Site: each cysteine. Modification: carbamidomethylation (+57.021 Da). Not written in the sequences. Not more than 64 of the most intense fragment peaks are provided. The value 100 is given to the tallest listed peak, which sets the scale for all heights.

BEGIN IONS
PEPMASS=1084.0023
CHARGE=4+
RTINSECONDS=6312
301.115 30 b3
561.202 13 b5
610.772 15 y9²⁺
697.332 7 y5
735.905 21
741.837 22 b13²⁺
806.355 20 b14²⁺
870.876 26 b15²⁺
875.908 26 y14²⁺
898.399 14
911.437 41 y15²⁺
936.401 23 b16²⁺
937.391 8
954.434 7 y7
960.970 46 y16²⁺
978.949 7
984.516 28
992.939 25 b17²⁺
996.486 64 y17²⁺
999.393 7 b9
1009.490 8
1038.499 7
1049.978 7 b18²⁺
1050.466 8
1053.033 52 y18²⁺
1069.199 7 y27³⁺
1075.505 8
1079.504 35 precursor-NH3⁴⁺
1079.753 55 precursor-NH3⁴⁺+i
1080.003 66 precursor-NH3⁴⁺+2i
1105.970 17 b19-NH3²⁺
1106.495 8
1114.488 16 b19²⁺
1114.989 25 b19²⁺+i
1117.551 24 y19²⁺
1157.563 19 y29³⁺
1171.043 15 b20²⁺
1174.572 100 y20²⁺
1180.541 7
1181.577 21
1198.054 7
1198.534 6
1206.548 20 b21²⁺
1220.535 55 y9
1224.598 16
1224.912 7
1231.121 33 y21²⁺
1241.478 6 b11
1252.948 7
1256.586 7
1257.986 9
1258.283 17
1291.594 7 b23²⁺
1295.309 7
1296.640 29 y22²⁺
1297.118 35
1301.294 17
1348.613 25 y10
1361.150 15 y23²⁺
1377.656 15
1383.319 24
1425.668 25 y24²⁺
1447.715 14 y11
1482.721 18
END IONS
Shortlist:
1. GQDMETEAHQNKLEEMINELAVAMTAVKHEQEYMEVR isolated at M+1 (probable)
Monoisotopic mass: 4330.9967 Da; Intensity explained: 76%; Backbone bonds with an ion: 22 of 36; Neutral mass: 4331.980 Da (M+1 peak); Residues whose order the peaks leave open: G1-D3, M4-E5, T6-A8, K12-L13, M24-A26, H29-E30, Q31-E32, Y33-R37

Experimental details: The specimen is from Homo sapiens. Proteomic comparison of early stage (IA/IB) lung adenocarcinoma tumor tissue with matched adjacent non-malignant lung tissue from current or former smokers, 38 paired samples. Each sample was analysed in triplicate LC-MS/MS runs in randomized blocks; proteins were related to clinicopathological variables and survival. Conditions of this sample: material: lung tissue; clinical group: lung adenocarcinoma tumor; method: nanoLC-MS/MS, Q Exactive Plus, data-dependent, label-free. Digestion: trypsin. Fragmentation | HCD.